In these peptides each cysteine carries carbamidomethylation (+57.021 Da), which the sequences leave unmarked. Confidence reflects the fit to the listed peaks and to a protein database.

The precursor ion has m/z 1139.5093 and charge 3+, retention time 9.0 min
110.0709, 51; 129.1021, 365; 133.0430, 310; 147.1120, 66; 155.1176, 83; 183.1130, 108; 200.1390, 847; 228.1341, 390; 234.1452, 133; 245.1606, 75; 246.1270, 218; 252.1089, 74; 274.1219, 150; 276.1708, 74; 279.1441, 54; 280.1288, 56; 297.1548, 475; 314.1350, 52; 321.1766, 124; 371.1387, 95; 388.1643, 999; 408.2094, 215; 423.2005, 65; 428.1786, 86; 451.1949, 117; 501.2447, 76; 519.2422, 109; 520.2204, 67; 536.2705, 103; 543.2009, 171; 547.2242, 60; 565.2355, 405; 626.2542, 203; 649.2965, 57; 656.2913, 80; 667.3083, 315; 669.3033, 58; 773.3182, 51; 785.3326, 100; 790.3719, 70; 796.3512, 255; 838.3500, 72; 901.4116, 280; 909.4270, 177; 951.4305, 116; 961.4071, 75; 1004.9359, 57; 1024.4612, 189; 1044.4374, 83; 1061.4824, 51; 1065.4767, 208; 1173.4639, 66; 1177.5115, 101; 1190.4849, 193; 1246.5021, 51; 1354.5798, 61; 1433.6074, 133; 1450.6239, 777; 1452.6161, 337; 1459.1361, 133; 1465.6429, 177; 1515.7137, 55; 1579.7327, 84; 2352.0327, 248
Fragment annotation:
147.1120 → y1
234.1452 → y2
321.1766 → y3
408.2094 → y4
536.2705 → y5
667.3083 → y6
796.3512 → y7
909.4270 → y8
1024.4612 → y9
1354.5798 → y12
1579.7327 → y14
790.3719 → y14++
2352.0327 → y21
228.1341 → b2
388.1643 → b3
501.2447 → b4
951.4305 → b8
1065.4767 → b9
129.1021 → y1-H2O
519.2422 → y5-NH3
649.2965 → y6-H2O
1433.6074 → y13-H2O
371.1387 → b3-NH3
200.1390 → a2
246.1270 → internal IC-CO
252.1089 → internal HN
274.1219 → internal IC
276.1708 → internal FK
314.1350 → internal PSE
428.1786 → internal PTND
451.1949 → internal PSEH
543.2009 → internal PTNDD
565.2355 → internal PSEHN
626.2542 → internal PGNQND
656.2913 → internal PTNDDI
110.0709 → imm. H
133.0430 → imm. C(cam)
Top hit: NICLPSEHNPGNQNDFKPTNDDIEMQSSSK, probability 99%
Mods: only the fixed ones | Calculated monoisotopic mass: 3415.5045 Da | Precursor mass error: +0.5 ppm | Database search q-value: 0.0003 | Measured neutral mass: 3415.506 Da | Order not fixed by the main ion series: N1-I2, P5-H8, P10-F16, K17-P18, T19-D21

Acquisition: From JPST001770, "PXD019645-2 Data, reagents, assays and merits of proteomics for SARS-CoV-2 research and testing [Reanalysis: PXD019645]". The sample was digested using trypsin. Recorded on Orbitrap Fusion Lumos.